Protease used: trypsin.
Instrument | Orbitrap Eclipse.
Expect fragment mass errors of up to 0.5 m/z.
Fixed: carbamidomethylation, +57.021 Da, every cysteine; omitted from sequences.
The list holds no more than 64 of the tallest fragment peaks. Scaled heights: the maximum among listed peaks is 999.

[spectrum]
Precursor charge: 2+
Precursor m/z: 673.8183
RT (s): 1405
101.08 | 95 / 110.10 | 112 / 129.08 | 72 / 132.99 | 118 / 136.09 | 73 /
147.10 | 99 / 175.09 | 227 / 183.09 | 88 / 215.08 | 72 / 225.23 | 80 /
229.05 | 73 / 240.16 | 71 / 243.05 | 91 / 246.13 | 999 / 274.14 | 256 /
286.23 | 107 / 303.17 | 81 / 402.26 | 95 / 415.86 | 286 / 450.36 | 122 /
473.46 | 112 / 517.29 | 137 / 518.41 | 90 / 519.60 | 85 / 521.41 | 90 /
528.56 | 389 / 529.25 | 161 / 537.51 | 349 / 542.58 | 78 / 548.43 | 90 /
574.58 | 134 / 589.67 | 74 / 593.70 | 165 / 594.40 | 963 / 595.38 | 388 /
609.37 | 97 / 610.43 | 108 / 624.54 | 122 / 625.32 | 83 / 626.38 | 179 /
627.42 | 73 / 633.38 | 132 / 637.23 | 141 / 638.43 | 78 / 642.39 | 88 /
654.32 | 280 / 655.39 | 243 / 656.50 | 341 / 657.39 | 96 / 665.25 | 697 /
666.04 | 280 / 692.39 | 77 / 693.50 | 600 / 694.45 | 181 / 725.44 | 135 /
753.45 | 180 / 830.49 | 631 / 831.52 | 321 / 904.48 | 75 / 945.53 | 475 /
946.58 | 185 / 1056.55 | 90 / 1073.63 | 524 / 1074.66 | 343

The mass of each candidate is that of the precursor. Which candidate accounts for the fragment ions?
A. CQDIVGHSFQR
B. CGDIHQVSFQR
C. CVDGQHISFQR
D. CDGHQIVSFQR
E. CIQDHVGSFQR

Result: E, CIQDHVGSFQR. b and y ions matched to peaks: 8 for A, 5 for B, 5 for C, 5 for D and 17 for E.

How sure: almost certain
Peak labels:
110.10,imm. H
175.09,y1
246.13,a2
274.14,b2
286.23,y2-NH3
303.17,y2
402.26,b3
415.86,y7++
450.36,y3
473.46,y8++
517.29,b4
537.51,y4 or y9++
594.40,y5
595.38,y5 M+1
626.38,a5
637.23,b5-NH3
654.32,b5
665.25,precursor-H2O++
693.50,y6
694.45,y6 M+1
725.44,a6
753.45,b6
830.49,y7
831.52,y7 M+1
945.53,y8
946.58,y8 M+1
1056.55,y9-NH3
1073.63,y9
1074.66,y9 M+1